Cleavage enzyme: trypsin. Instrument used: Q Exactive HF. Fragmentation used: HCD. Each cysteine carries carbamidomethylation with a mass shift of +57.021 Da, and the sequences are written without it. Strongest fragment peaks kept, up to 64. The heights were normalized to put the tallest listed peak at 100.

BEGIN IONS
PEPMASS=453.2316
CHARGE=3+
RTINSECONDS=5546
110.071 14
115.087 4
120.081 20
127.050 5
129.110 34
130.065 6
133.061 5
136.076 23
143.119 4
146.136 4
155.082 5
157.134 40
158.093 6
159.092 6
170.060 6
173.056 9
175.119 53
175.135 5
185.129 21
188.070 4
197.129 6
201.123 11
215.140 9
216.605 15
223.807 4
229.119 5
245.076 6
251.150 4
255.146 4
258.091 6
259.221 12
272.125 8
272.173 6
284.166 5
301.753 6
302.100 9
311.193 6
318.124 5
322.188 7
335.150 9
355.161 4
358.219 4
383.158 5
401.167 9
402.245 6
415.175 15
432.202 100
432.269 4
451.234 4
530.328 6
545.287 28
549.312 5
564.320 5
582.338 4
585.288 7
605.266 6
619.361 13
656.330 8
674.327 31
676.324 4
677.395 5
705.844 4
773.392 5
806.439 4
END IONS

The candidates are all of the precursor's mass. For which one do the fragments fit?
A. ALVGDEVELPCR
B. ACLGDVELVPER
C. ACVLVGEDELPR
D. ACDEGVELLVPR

Answer: A (ALVGDEVELPCR). The b and y ions that match come to 9 for A, 1 for B, 2 for C and 2 for D.

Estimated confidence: 0.99
Fragment assignments: 157.134 (a2), 158.093 (y1-NH3), 173.056 (internal GD), 175.119 (y1), 185.129 (b2), 201.123 (internal EV-CO), 216.605 (y3++), 229.119 (internal EV), 245.076 (internal DE), 258.091 (internal PC), 272.125 (internal VGD), 302.100 (internal GDE), 318.124 (y2-NH3), 335.150 (y2), 401.167 (internal VGDE), 415.175 (y3-NH3), 432.202 (y3), 545.287 (y4), 585.288 (b6), 674.327 (y5), 773.392 (y6)